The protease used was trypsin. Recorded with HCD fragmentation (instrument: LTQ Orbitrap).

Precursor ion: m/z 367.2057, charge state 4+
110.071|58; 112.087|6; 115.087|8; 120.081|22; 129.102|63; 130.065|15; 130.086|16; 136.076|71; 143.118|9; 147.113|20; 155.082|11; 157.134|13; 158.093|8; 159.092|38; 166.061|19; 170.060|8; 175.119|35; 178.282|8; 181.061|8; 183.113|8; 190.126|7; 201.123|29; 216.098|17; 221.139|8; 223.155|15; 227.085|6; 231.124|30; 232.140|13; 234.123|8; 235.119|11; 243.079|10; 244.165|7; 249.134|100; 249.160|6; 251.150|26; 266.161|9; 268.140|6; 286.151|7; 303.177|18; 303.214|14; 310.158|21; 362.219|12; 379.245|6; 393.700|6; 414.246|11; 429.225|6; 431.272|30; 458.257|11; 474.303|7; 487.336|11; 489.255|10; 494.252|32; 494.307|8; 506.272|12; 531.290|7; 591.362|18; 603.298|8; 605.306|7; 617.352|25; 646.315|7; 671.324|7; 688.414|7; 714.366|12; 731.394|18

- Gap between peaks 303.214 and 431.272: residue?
  Gap 128.058: glutamine (Q), residue mass 128.059.

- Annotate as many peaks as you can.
  m/z 147.113: y1 +K
m/z 303.214: y2 +R
m/z 431.272: y3 +Q
m/z 617.352: y4 +W
m/z 731.394: y5 +N
m/z 266.161: b2 +KH
m/z 379.245: b3 +I
m/z 190.126: b3 2+
m/z 129.102: y1-H2O
m/z 130.086: y1-NH3
m/z 414.246: y3-NH3
m/z 714.366: y5-NH3
m/z 249.134: b2-NH3
m/z 362.219: b3-NH3
m/z 605.306: b5-NH3
m/z 110.071: imm(H)
m/z 112.087: imm(R-NH3)
m/z 159.092: imm(W)

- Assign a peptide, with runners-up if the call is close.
  1. KHIQDLNWQRK | 0.99

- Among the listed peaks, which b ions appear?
  b2 and b3.

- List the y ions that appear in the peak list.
  y1, y2, y3, y4 and y5.

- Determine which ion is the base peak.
  m/z 249.134: b2-NH3, the first 2 residues (KH), charge 1+ after loss of ammonia.